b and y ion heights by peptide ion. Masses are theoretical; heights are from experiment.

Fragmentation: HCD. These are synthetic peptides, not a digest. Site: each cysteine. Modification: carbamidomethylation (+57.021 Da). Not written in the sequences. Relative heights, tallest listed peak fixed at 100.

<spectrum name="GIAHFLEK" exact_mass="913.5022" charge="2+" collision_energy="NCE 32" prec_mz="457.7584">
<mz>744.404 673.367 536.308 372.706 337.187 147.113 171.113 526.277 639.361 276.155 389.239 379.209 429.248 768.404 384.706 242.150</mz>
<h>100 95 71 56 48 44 42 32 29 21 21 19 19 15 6 4</h>
<ann>"y6" "y5" "y4" "y6++" "y5++" "y1" "b2" "b5" "b6" "y2" "y3" "b4" "y7++" "b7" "b7++" "b3"</ann>
</spectrum>

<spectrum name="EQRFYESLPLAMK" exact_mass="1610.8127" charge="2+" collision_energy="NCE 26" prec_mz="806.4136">
<mz>1053.500 741.892 559.327 1334.674 278.153 349.190 1263.637 1465.714 575.780 667.841 147.113 632.322 853.384 527.254 759.443 940.416 1051.549 1198.618 414.210 724.341 733.361 672.411 677.863 561.278 888.486 462.274</mz>
<h>100 90 63 51 46 32 29 28 27 25 24 16 15 13 9 9 6 6 5 5 5 4 4 3 3 2</h>
<ann>"b8" "y12++" "y5" "b11" "y2" "y3" "b10" "b12" "b9++" "b11++" "y1" "b10++" "b6" "b8++" "y7" "b7" "y9" "y10" "b3" "b5" "b12++" "y6" "y11++" "b4" "y8" "y4"</ann>
</spectrum>

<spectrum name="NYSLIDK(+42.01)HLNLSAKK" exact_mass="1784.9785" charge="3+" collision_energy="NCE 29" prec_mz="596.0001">
<mz>754.943 654.885 711.427 598.343 278.114 540.830 147.113 910.547 660.404 773.488 433.277 275.208 365.146 836.475 1195.679 346.245 455.777 546.361 1080.652</mz>
<h>100 36 26 24 22 18 10 9 8 8 6 5 5 5 5 3 3 3 2</h>
<ann>"y13++" "y11++" "y12++" "y10++" "b2" "y9++" "y1" "y8" "y6" "y7" "y4" "y2" "b3" "y14++" "y10" "y3" "y8++" "y5" "y9"</ann>
</spectrum>

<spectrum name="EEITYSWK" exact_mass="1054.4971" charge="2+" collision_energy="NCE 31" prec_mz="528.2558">
<mz>684.335 583.287 420.224 797.419 333.192 259.092 147.113 926.462 342.671 399.213</mz>
<h>100 53 49 38 24 22 13 4 3 2</h>
<ann>"y5" "y4" "y3" "y6" "y2" "b2" "y1" "y7" "y5++" "y6++"</ann>
</spectrum>

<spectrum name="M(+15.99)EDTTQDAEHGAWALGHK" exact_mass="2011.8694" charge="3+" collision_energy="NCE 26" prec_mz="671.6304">
<mz>868.903 811.390 760.866 277.085 933.424 710.342 588.799 646.313 392.112 839.452 488.759 493.160 147.113 782.431 837.293</mz>
<h>100 46 43 26 23 20 17 17 14 14 11 9 3 3 3</h>
<ann>"y16++" "y15++" "y14++" "b2" "y17++" "y13++" "y11++" "y12++" "b3" "y8" "y9++" "b4" "y1" "y7" "b7"</ann>
</spectrum>

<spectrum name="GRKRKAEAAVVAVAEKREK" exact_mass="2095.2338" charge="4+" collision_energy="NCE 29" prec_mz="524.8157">
<mz>619.378 534.325 583.859 760.431 668.912 147.113 380.719 689.394 413.254 560.352 430.253 432.257 484.791 515.306 650.717 704.431 768.952 859.500</mz>
<h>100 50 43 36 29 21 21 21 14 14 7 7 7 7 7 7 7 7</h>
<ann>"b12++" "b10++" "b11++" "y6" "b13++" "y1" "y6++" "y5" "b12+++" "y4" "y7++" "y3" "b9++" "y9++" "b18+++" "b14++" "b15++" "y7"</ann>
</spectrum>

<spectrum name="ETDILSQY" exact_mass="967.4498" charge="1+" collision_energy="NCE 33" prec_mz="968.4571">
<mz>346.124 459.209 572.293 310.140 397.172 231.098 659.325 510.256 182.081</mz>
<h>100 58 14 13 9 6 5 4 2</h>
<ann>"b3" "b4" "b5" "y2" "y3" "b2" "b6" "y4" "y1"</ann>
</spectrum>

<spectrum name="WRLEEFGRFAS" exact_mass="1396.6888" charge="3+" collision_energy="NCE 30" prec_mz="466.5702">
<mz>537.278 684.346 714.357 585.314 106.050 606.312 537.778 646.830 611.312 813.389 293.161 343.188 342.677 177.087 456.272 324.155 357.682</mz>
<h>100 62 56 42 39 39 29 22 19 14 13 13 11 7 7 6 6</h>
<ann>"y5" "y6" "b5" "b4" "y1" "y10++" "b8++" "b10++" "b9++" "y7" "b4++" "b2" "y6++" "y2" "b3" "y3" "b5++"</ann>
</spectrum>

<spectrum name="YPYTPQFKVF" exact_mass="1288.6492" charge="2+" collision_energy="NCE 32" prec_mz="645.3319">
<mz>261.123 765.429 866.477 525.234 1029.540 265.155 563.800 897.414 393.250 166.086 1025.509 383.218 424.187 540.318 750.346 562.792 1126.593 668.377 513.258 1124.578</mz>
<h>100 95 39 36 29 28 28 28 23 21 21 20 19 19 18 17 11 4 3 3</h>
<ann>"b2" "y6" "y7" "b4" "y8" "y2" "y9++" "b7" "y3" "y1" "b8" "y6++" "b3" "y4" "b6" "b9++" "y9" "y5" "b8++" "b9"</ann>
</spectrum>

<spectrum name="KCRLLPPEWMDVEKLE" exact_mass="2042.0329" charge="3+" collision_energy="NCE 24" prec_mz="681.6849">
<mz>148.060 671.402 686.826 590.818 261.145 497.779 656.339 732.377 827.908 948.497 713.852 891.955 384.731 863.418 994.550 763.386 525.252 617.350 957.976 389.239 518.282 1049.497 433.257 336.205 432.213 558.318</mz>
<h>100 78 78 74 67 63 56 56 48 48 44 44 37 30 30 26 22 22 22 19 19 19 15 11 11 7</h>
<ann>"y1" "b5" "y11++" "b9++" "y2" "b8++" "b10++" "y6" "b13++" "b15++" "b11++" "b14++" "b6++" "y7" "b8" "b12++" "y8++" "y5" "y15++" "y3" "y4" "y8" "b7++" "b5++" "y7++" "b4"</ann>
</spectrum>

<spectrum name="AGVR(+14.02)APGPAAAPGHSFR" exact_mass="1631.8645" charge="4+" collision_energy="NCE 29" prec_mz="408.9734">
<mz>350.680 700.353 623.362 409.219 603.300 337.510 360.711 469.288 273.643 386.198 771.390 398.251 842.427 396.230 457.236 913.464 546.278 421.717 791.452 862.489 175.119 302.154 312.185 505.762 534.273 720.415 129.066 322.187 431.748 235.148 199.629 283.674 521.283</mz>
<h>100 94 88 29 25 22 21 20 19 18 15 14 14 12 11 10 9 8 7 6 5 5 5 5 4 4 3 3 3 2 1 1 1</h>
<ann>"y6++" "y6" "b7" "y3" "y5" "y10+++" "b8++" "b5" "y4++" "y7++" "y7" "b4" "y8" "b9++" "y9++" "y9" "y4" "y8++" "b9" "b10" "y1" "y5++" "b7++" "y10++" "y11++" "b8" "b2" "y2" "b10++" "b5++" "b4++" "b6++" "y16+++"</ann>
</spectrum>

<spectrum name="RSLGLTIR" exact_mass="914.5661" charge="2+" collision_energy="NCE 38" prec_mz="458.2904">
<mz>175.119 759.472 628.378 527.330 559.356 672.440 414.246 741.462 288.203 389.251 502.335 244.140 314.692 357.224</mz>
<h>100 38 35 22 18 18 12 11 8 3 3 2 2 2</h>
<ann>"y1" "y7" "b6" "b5" "y5" "y6" "b4" "b7" "y2" "y3" "y4" "b2" "b6++" "b3"</ann>
</spectrum>

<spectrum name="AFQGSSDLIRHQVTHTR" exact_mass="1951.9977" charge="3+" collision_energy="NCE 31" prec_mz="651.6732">
<mz>803.924 867.953 775.413 630.868 219.113 731.897 175.119 574.326 688.381 517.784 878.459 347.171 514.273 613.342 741.400 276.167 404.193 413.226 941.488</mz>
<h>100 44 18 15 13 13 10 6 6 4 4 3 3 3 2 1 1 1 1</h>
<ann>"y14++" "y15++" "y13++" "y10++" "b2" "y12++" "y1" "y9++" "y11++" "y8++" "y7" "b3" "y4" "y5" "y6" "y2" "b4" "y3" "y16++"</ann>
</spectrum>

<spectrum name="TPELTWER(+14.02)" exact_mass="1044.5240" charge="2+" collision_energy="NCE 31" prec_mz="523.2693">
<mz>472.745 718.388 605.304 847.431 199.108 504.257 328.150 189.135 944.484 318.177 441.234 303.156 542.282 857.404</mz>
<h>100 69 67 67 36 24 22 13 13 8 7 3 2 2</h>
<ann>"y7++" "y5" "y4" "y6" "b2" "y3" "b3" "y1" "y7" "y2" "b4" "y4++" "b5" "b7"</ann>
</spectrum>